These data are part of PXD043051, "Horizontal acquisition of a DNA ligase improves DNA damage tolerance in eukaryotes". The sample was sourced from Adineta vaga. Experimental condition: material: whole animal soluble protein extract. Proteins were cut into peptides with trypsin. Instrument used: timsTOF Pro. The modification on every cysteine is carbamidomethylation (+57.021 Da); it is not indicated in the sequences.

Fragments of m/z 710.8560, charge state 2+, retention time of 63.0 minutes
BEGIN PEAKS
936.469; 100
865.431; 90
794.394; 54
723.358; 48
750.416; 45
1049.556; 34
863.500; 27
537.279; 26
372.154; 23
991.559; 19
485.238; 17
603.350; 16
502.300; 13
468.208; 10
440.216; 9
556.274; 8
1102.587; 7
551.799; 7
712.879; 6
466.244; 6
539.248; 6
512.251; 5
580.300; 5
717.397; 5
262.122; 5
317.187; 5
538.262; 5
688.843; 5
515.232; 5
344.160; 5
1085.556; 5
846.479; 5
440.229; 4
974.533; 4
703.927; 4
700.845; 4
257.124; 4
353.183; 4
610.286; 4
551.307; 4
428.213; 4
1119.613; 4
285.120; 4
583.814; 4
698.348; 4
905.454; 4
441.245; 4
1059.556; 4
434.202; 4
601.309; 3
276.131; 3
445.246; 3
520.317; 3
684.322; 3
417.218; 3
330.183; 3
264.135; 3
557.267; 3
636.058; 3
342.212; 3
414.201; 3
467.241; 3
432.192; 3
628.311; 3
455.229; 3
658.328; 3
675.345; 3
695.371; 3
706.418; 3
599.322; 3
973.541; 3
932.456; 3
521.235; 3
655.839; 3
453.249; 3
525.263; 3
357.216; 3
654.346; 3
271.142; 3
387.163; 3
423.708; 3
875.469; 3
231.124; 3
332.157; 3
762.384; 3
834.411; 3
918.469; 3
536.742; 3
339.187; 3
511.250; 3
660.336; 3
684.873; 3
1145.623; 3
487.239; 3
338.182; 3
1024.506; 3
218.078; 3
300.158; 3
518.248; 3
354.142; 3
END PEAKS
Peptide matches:
* DAGQLAAAWAQYR (99%)
Mods: none
Monoisotopic mass: 1419.6895 Da
Order not shown by the fragments: D1-Q4, Y12-R13
Peak labels:
338.182 y(2)
466.244 y(3)
537.279 y(4)
723.358 y(5)
794.394 y(6)
865.431 y(7)
936.469 y(8)
1049.556 y(9)
372.154 b(4)
485.238 b(5)
556.274 b(6)
698.348 b(8)
354.142 b(4)-18
468.208 b(5)-17
538.262 b(6)-18
539.248 b(6)-17
610.286 b(7)-17
257.124 internal AGQ